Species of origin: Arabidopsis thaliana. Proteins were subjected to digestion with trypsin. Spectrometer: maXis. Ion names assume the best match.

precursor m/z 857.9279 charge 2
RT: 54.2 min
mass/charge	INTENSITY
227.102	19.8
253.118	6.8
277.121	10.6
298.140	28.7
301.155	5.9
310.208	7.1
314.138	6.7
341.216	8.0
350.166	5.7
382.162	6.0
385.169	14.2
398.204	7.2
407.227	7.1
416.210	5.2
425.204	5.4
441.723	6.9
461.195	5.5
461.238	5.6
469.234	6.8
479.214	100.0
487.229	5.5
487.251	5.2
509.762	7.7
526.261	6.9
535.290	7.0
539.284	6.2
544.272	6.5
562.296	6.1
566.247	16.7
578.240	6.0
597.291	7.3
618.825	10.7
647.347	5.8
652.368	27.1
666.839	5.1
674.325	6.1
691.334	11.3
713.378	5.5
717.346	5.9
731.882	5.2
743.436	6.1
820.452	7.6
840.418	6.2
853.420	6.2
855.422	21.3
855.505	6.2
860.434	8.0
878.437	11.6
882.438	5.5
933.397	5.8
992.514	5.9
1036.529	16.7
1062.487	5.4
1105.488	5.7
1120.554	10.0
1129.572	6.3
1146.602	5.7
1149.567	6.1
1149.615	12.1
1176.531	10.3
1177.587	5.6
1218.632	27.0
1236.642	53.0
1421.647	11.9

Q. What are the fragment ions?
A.
479.214	y4
1236.642	b13
298.140	internal PEA
652.368	b7
1218.632	b13-H2O
227.102	internal PE
566.247	y5
1036.529	b11
385.169	internal PASE
1149.615	b12
820.452	b9
310.208	b3
253.118	y2
382.162	y3
461.195	y4-H2O

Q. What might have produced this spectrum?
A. VPLPSSAPASELSPEAY - 99%

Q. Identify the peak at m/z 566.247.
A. m/z 566.247 corresponds to y5, i.e. the last 5 residues (SPEAY), charge 1+.

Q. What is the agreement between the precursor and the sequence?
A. The calculated m/z is 857.9303, so the error is -2.8 ppm.

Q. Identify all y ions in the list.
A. y2, y3, y4 and y5.